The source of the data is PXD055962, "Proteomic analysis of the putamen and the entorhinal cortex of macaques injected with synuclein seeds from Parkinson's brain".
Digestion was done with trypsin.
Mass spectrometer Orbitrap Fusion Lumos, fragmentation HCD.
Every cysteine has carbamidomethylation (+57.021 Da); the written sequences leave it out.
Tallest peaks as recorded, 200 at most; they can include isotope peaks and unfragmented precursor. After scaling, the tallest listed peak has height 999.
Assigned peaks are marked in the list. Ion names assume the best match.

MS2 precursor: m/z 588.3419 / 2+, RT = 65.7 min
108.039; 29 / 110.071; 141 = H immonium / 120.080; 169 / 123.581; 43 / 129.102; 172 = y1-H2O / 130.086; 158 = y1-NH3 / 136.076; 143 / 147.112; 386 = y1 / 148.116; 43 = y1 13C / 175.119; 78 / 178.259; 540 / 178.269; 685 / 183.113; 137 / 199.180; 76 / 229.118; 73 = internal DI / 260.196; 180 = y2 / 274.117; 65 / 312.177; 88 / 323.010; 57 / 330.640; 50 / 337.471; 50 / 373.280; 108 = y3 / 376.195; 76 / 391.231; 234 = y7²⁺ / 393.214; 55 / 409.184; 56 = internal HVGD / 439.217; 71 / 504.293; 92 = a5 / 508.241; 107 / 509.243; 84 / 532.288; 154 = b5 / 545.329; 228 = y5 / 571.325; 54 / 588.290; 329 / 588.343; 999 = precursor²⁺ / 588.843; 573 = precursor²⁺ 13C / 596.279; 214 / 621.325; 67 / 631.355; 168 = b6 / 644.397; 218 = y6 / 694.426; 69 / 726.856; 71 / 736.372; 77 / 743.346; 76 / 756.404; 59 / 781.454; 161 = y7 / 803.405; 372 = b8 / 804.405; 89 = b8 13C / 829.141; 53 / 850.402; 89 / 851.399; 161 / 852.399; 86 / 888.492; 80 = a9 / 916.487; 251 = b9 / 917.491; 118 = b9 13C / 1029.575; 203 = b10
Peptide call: [Gln->pyro-Glu]-QGLLHVGDIIK
Estimated confidence: 0.99
Formula: C54H90N14O15
Calculated mass: 1174.6710 Da
Matched intensity: 57%
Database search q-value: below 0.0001
Order not shown by the fragments: Q1-L4, G7-D8